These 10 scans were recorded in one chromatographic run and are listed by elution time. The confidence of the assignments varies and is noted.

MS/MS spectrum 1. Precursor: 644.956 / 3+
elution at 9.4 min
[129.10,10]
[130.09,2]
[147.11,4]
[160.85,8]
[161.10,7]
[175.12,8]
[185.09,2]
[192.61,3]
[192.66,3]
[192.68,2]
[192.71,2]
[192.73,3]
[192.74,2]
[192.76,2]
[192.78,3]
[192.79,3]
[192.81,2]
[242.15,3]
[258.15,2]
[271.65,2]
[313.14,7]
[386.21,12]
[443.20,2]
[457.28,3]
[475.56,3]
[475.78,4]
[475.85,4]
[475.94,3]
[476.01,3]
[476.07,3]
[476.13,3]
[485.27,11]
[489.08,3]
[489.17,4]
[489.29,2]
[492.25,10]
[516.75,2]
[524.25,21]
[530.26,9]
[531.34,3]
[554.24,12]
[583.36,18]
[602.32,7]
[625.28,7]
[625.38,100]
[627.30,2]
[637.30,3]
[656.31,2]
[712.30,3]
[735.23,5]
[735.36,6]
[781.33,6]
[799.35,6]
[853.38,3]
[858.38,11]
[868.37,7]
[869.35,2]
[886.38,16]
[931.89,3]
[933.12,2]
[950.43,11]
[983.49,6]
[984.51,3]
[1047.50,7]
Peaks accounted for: y1+ at 147.11, y6+ at 637.30, y8+ at 853.38, y9+ at 950.43, y10+ at 1047.50, y10++ at 524.25, b5+ at 554.24, b6+ at 625.28, b6++ at 313.14, b7+ at 712.30, b8+ at 799.35, b9+ at 886.38, y1-H2O+ at 129.10, y1-NH3+ at 130.09, y4-NH3+ at 386.21, y10-CH4SO+ at 983.49, y10-CH4SO++ at 492.25, b8-H2O+ at 781.33, b9-H2O+ at 868.37, b9-NH3+ at 869.35, a9+ at 858.38
Plausible peptides:
* RN[Ammonia-loss]DGQASSSPPSESM[Oxidation]GQAK (0.50)
* RNDGQ[Ammonia-loss]ASSSPPSESM[Oxidation]GQAK (0.20)
Too few site-determining ions to place the modification firmly.

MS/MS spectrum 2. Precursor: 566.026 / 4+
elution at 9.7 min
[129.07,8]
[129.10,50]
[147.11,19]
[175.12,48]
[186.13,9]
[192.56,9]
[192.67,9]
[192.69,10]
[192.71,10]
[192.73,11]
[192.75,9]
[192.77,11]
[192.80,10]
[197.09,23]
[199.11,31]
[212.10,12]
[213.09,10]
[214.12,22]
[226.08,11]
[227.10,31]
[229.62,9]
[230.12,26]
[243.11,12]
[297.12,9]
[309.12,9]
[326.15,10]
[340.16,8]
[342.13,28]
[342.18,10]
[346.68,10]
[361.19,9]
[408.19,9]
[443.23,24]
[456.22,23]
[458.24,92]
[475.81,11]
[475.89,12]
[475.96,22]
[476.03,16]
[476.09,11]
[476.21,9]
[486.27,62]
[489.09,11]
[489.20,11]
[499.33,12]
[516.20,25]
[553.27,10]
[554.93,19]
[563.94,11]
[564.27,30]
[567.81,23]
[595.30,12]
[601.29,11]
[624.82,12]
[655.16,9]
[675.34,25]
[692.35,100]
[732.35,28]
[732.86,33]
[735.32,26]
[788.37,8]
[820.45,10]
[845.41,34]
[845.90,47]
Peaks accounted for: y1+ at 175.12, y3+ at 361.19, y4+ at 458.24, y4++ at 229.62, y5+ at 595.30, y6+ at 692.35, y6++ at 346.68, y7+ at 820.45, y11++ at 624.82, y12++ at 675.34, y13++ at 732.86, y15++ at 845.90, y15+++ at 564.27, b2+ at 214.12, b3+ at 342.18, b4+ at 443.23, y14-H2O++ at 788.37, b2-NH3+ at 197.09, b5-H2O+ at 553.27, a2+ at 186.13, internal PE-CO at 199.11, internal QT-H2O at 212.10, internal PE at 227.10, internal QT at 230.12, internal NQ at 243.11, internal PED at 342.13
Plausible peptides:
* VNQTQPEDTS[Formyl]GQQKPHPGER (0.80)

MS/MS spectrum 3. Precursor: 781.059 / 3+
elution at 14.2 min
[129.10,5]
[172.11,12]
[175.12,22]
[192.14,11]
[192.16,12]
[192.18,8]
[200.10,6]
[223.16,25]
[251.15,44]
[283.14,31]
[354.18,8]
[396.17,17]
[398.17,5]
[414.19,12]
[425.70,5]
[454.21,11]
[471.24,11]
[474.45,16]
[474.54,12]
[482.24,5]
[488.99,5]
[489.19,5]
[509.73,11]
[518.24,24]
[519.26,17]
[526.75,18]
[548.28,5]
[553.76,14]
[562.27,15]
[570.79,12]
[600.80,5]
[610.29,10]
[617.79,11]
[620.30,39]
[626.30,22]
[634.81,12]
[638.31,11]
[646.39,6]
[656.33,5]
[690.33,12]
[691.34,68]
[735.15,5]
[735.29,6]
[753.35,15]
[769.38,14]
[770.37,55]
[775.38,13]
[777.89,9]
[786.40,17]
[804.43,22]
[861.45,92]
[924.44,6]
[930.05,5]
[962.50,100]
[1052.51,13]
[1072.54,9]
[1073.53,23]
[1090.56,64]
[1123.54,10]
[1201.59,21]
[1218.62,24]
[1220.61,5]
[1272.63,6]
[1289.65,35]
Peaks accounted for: y1+ at 175.12, y4+ at 519.26, y5+ at 620.30, y6+ at 691.34, y7+ at 804.43, y8+ at 861.45, y9+ at 962.50, y10+ at 1090.56, y11+ at 1218.62, y12+ at 1289.65, y15++ at 786.40, b2+ at 251.15, b3+ at 414.19, b6+ at 770.37, b8+ at 924.44, b9+ at 1052.51, b9++ at 526.75, b10+ at 1123.54, b10++ at 562.27, b11++ at 626.30, b12++ at 690.33, y10-H2O+ at 1072.54, y10-NH3+ at 1073.53, y11-NH3+ at 1201.59, y11-H2O++ at 600.80, y12-NH3+ at 1272.63, y15-NH3++ at 777.89, b3-H2O+ at 396.17, b5-H2O+ at 638.31, b6-NH3+ at 753.35, b7-NH3++ at 425.70, b8-NH3++ at 454.21, b9-NH3++ at 518.24, b10-NH3++ at 553.76, b11-NH3++ at 617.79, a2+ at 223.16, p-NH3+++ at 775.38, internal QA-CO at 172.11, internal QA at 200.10, internal PGQ at 283.14, internal PGQAQ at 482.24
Plausible peptides:
* HLM[Dioxidation]KNNPGQAQQTGLATNTER (0.85)

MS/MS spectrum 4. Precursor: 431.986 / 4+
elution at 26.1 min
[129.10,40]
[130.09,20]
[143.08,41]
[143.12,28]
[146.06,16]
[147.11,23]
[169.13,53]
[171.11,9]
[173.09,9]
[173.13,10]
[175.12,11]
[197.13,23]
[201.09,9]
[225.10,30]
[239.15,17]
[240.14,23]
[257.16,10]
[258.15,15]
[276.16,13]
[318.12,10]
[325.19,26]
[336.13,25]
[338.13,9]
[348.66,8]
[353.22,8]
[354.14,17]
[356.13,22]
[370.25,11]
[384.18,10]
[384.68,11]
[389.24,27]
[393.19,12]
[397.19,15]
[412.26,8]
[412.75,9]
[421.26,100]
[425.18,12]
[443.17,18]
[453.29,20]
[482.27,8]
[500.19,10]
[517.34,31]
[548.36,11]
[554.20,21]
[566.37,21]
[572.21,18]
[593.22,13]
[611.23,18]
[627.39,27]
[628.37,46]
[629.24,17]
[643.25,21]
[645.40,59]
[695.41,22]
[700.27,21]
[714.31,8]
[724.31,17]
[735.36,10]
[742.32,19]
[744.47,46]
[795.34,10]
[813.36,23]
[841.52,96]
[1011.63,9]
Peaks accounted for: y1+ at 147.11, y2+ at 276.16, y3+ at 389.24, y4+ at 517.34, y5+ at 645.40, y6+ at 744.47, y7+ at 841.52, y7++ at 421.26, y9+ at 1011.63, b2+ at 143.08, y1-H2O+ at 129.10, y1-NH3+ at 130.09, y2-H2O+ at 258.15, y5-H2O+ at 627.39, y5-NH3+ at 628.37, y7-H2O++ at 412.26, y7-NH3++ at 412.75, internal GL-CO at 143.12, internal PV-CO at 169.13, internal GL at 171.11, internal AE-CO at 173.09, internal PV at 197.13, internal AE at 201.09, internal SH at 225.10, internal QK at 257.16, internal PVQ at 325.19, internal ESH-H2O at 336.13, internal ESH at 354.14, internal QKL at 370.25, internal AESH at 425.18, internal SHW[Dioxidation] at 443.17, internal PVQK at 453.29, internal SHW[Dioxidation]G at 500.19, internal PVQKL at 566.37, internal ESHW[Dioxidation] at 572.21, internal PVQKLE at 695.41
Plausible peptides:
* AAESHW[Dioxidation]GLPVQKLEK (0.85)

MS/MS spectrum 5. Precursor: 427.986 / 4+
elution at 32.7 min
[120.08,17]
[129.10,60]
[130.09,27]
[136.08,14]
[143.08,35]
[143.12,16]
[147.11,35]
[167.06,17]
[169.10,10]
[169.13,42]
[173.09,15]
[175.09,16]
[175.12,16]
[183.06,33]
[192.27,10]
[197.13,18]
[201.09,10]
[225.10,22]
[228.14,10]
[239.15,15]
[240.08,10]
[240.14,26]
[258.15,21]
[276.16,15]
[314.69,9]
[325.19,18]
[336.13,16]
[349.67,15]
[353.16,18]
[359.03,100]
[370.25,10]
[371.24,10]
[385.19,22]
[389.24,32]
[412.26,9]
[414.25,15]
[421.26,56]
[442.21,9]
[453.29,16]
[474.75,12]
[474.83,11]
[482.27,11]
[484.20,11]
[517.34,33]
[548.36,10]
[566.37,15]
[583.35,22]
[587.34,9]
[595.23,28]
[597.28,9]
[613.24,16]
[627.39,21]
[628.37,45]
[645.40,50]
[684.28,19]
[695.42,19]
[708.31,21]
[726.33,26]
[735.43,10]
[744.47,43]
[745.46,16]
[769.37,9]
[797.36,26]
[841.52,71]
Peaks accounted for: y1+ at 147.11, y2+ at 276.16, y3+ at 389.24, y4+ at 517.34, y5+ at 645.40, y6+ at 744.47, y7+ at 841.52, y7++ at 421.26, b2+ at 143.08, y1-H2O+ at 129.10, y1-NH3+ at 130.09, y2-H2O+ at 258.15, y3-H2O+ at 371.24, y5-H2O+ at 627.39, y5-NH3+ at 628.37, y5-NH3++ at 314.69, y7-H2O++ at 412.26, internal PVQ at 325.19, internal QKL at 370.25, internal PVQK at 453.29, internal SHW[Oxidation]G at 484.20, internal PVQKL at 566.37, internal PVQKLE at 695.42
Plausible peptides:
* AAESHW[Oxidation]GLPVQKLEK (0.55)
* AAESH[Oxidation]WGLPVQKLEK (0.20)
Too few site-determining ions to place the modification firmly.

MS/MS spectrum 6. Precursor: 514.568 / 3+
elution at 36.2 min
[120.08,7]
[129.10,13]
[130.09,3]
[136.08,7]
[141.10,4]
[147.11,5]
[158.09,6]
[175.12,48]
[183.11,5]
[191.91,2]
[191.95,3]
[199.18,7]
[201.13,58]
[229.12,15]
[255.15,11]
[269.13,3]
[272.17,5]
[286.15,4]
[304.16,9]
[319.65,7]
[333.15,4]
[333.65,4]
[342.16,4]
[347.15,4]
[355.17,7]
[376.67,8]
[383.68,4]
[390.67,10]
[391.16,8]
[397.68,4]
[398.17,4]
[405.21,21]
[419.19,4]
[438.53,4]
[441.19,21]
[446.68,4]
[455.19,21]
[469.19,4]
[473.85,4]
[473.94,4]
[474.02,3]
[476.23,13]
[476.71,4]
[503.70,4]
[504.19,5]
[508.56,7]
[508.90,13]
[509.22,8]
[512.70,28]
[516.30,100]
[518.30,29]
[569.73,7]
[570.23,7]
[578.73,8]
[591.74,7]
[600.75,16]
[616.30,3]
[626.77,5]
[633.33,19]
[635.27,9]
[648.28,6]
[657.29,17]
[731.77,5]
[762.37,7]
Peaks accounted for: y1+ at 175.12, y2+ at 304.16, y3+ at 405.21, y4+ at 518.30, y5+ at 633.33, y10++ at 600.75, y11++ at 657.29, y11+++ at 438.53, y12+++ at 476.23, b2+ at 229.12, y1-NH3+ at 158.09, y2-H2O+ at 286.15, y5-NH3+ at 616.30, y8-H2O++ at 512.70, y10-H2O++ at 591.74, a2+ at 201.13, p-H2O+++ at 508.56, p-NH3+++ at 508.90
Plausible peptides:
* DLLASQNEDLTER plus a calcium ion in place of two protons (+37.947 Da), site not determined (0.90)

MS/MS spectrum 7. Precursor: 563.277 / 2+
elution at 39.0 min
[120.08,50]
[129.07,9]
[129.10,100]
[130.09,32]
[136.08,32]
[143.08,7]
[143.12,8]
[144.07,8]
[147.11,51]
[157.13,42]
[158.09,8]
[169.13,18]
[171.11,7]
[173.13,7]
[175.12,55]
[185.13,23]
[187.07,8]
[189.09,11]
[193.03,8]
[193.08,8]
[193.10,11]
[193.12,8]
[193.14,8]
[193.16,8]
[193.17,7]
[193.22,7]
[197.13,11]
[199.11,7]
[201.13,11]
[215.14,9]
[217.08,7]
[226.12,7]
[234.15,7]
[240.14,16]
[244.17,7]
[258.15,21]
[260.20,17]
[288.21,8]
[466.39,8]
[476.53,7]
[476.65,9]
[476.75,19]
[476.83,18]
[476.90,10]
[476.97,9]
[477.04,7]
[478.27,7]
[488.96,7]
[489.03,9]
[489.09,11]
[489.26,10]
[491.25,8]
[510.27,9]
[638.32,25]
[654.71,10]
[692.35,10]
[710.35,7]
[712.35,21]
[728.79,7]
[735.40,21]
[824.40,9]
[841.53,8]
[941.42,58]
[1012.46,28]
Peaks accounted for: y1+ at 175.12, y4+ at 510.27, y5+ at 712.35, y8+ at 941.42, y9+ at 1012.46, b2+ at 185.13, y1-NH3+ at 158.09, a2+ at 157.13, imm(F) at 120.08
Plausible peptides:
* LAGGDW[Oxidation]FTSR (0.75)

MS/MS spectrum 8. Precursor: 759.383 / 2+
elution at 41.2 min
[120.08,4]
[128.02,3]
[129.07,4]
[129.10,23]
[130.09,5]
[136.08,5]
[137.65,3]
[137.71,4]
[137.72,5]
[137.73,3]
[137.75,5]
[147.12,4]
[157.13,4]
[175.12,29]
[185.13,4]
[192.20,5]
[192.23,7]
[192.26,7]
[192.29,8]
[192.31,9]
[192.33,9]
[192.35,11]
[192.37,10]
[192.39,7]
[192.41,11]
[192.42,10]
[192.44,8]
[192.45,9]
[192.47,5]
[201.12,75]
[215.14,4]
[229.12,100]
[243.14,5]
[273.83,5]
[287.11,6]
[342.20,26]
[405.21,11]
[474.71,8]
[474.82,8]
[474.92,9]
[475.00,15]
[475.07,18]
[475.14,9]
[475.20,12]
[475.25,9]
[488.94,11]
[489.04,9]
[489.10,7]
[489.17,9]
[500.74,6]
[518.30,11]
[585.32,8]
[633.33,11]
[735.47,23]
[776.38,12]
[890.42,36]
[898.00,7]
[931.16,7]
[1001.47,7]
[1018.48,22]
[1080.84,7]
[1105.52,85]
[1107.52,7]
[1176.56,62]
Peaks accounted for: y1+ at 175.12, y3+ at 405.21, y4+ at 518.30, y5+ at 633.33, y6+ at 776.38, y7+ at 890.42, y8+ at 1018.48, y9+ at 1105.52, y10+ at 1176.56, b2+ at 229.12, b3+ at 342.20, y8-NH3+ at 1001.47, y8-H2O++ at 500.74, a2+ at 201.12, internal LA-CO at 157.13, internal LA at 185.13, internal LT at 215.14
Plausible peptides:
* DLLASQNE[Methyl]DLTER (0.90)

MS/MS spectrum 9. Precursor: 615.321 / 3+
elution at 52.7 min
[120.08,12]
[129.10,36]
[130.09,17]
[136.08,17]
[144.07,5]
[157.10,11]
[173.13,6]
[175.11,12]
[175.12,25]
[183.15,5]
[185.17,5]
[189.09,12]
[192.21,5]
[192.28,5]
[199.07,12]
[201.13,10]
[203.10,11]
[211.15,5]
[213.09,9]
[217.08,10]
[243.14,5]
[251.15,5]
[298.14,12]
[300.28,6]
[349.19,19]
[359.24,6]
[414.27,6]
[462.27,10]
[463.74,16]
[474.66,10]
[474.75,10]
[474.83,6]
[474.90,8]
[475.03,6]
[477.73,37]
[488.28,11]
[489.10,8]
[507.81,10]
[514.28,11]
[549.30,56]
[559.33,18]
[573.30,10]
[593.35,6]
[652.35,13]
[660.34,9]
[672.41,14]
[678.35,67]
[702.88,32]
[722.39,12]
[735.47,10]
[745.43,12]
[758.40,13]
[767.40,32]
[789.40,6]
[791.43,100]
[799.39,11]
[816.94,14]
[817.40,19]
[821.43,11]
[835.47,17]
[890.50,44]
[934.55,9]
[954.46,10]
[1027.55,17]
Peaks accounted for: y1+ at 175.12, y3+ at 349.19, y4+ at 462.27, y5+ at 549.30, y6+ at 678.35, y7+ at 791.43, y8+ at 890.50, y9++ at 514.28, y14++ at 821.43, b2+ at 203.10, b7+ at 817.40, b8+ at 954.46, b8++ at 477.73, y6-H2O+ at 660.34, b7-H2O+ at 799.39, a2+ at 175.11, internal SL-CO at 173.13, internal TS[Formyl]-CO at 189.09, internal TS[Formyl]-H2O at 199.07, internal SL at 201.13, internal TS[Formyl] at 217.08, internal EL at 243.14, internal LH at 251.15
Plausible peptides:
* TTS[Formyl]KEELHVLESLSSR (0.70)
* [Formyl]-TTSKEELHVLESLSSR (0.10)
Too few site-determining ions to place the modification firmly.

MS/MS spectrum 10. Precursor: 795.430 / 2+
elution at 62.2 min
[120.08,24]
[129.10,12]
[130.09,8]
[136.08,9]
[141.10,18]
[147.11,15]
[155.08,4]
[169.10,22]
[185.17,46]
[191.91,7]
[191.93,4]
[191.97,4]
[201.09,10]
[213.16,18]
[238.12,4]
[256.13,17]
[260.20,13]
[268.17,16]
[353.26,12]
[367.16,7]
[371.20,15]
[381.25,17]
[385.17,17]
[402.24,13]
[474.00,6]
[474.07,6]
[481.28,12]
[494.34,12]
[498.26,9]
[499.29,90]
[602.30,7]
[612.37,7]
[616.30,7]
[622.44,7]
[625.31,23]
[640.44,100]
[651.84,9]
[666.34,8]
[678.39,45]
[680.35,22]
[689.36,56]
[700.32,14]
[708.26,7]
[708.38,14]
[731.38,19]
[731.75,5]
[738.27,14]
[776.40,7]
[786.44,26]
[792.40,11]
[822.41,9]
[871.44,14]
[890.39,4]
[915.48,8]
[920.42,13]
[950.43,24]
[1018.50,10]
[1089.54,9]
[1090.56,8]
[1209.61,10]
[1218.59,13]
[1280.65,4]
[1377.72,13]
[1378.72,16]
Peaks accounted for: y1+ at 147.11, y2+ at 260.20, y6+ at 640.44, y11+ at 1209.61, y12+ at 1280.65, y13+ at 1377.72, y13++ at 689.36, b2+ at 213.16, b4+ at 381.25, b9+ at 950.43, y1-H2O+ at 129.10, y1-NH3+ at 130.09, y7-NH3+ at 776.40, y13-H2O++ at 680.35, a2+ at 185.17, a4+ at 353.26, p-H2O++ at 786.44, internal PAS-H2O at 238.12, internal PAS at 256.13, internal PGL at 268.17, internal PASE at 385.17, internal PGLLL at 494.34, internal PASEL at 498.26, y13+ isotope at 1378.72
Plausible peptides:
* VLPASELSDPGLLLK, carrying a calcium ion in place of two protons (+37.947 Da) at an undetermined site (0.40)

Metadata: Organism(s): Homo sapiens. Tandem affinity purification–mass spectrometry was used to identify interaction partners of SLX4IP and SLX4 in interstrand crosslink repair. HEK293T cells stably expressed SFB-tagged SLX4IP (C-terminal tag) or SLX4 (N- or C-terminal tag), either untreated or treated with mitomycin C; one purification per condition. Recorded for this sample: strain: HEK293T; material: cells; genotype: stable expression of C-terminal SFB-tagged SLX4IP; treatment: mitomycin C; dose: 100 ng/ml; time: 24 h; extract: tandem affinity purification (streptavidin and S-protein beads). Digestion of the proteins employed trypsin. Note that the data were acquired on Q Exactive with HCD fragmentation.